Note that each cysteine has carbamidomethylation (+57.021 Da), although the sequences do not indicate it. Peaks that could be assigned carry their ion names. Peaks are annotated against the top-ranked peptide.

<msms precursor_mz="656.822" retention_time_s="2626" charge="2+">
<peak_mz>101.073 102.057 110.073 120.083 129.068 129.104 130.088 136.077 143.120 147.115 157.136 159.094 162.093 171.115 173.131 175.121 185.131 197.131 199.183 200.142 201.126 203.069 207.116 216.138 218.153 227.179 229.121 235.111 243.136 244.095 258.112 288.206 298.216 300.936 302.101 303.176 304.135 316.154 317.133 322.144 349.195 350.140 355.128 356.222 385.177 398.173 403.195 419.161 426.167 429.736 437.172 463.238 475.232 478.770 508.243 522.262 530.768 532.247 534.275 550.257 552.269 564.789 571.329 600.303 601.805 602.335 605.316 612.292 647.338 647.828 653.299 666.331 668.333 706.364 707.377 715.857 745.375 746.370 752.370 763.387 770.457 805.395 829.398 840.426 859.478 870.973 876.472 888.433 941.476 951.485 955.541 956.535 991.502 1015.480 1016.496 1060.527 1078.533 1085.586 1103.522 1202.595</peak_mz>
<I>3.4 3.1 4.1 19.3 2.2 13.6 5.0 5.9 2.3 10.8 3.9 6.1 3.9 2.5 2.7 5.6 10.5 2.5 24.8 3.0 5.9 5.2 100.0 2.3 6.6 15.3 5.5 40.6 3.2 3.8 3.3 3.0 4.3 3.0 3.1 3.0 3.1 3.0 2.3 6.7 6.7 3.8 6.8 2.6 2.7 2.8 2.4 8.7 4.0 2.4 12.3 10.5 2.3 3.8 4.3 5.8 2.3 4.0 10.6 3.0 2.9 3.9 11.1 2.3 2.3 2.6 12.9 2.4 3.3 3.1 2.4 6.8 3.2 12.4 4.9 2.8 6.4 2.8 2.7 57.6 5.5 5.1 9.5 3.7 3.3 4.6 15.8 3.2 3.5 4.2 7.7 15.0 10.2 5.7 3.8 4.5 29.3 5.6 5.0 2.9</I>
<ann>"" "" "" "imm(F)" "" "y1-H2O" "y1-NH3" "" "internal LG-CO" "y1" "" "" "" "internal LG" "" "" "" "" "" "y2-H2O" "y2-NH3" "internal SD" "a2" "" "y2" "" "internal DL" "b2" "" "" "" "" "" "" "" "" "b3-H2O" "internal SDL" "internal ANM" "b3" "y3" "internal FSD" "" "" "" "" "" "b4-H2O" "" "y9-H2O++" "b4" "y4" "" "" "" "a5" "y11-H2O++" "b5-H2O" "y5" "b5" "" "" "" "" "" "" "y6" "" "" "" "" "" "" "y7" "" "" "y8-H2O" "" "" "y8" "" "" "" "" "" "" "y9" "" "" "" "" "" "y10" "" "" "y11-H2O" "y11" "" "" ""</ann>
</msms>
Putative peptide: SFSDLGTAANMAK - 99%
Mods: none
Formula: C55H89N15O20S
Backbone bonds with an ion: 11 of 12
Organism: Carnobacterium maltaromaticum
Neutral mass: 1311.629 Da

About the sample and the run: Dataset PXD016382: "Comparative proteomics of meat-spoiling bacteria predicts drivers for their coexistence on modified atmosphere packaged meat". Enzymatic digestion was performed using trypsin. The peptide ions were fragmented by HCD; the mass spectrometer was Q Exactive HF-X.